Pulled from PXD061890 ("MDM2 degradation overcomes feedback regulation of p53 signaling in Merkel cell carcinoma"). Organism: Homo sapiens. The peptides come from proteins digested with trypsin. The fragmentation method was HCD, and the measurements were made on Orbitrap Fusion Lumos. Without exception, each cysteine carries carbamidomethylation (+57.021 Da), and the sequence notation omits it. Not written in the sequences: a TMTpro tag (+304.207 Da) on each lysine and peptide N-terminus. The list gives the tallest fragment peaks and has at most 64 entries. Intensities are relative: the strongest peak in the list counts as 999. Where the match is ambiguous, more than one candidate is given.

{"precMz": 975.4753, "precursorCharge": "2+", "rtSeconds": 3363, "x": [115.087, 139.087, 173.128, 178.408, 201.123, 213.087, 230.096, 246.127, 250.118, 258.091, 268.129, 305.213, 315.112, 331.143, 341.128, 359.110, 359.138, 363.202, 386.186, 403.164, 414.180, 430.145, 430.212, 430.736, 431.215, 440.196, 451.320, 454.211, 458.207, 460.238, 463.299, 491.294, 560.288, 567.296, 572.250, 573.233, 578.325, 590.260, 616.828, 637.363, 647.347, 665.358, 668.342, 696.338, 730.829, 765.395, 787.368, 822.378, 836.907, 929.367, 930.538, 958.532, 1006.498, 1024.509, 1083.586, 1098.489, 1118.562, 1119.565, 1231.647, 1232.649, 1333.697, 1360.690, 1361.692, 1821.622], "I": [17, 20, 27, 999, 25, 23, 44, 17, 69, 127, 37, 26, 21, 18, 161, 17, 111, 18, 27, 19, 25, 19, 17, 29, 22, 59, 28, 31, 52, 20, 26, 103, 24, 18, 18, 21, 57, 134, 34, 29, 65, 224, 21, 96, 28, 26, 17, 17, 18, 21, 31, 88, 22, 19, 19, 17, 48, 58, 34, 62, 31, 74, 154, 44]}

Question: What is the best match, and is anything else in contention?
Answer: WSSPPVCLEPCTVN
Confidence in the match: 0.99

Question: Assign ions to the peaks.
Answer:
590.26,y5
491.29,b1
578.33,b2
665.36,b3
958.53,b6
1118.56,b7
1231.65,b8
1360.69,b9
572.25,y5-18
573.23,y5-17
647.35,b3-18
463.30,a1
637.36,a3
930.54,a6
341.13,int PCT-18
359.14,int PCT
403.16,int CLE
454.21,int PPVC
458.21,int PCTV
567.30,int PPVCL
696.34,int PPVCLE
305.21,cleaved tag
1119.57,b7 iso1

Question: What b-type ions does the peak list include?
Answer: b1, b2, b3, b6, b7, b8 and b9.

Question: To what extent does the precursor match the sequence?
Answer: The theoretical m/z is 975.4747, which gives an error of +0.7 ppm.

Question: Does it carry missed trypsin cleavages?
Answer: The peptide contains none.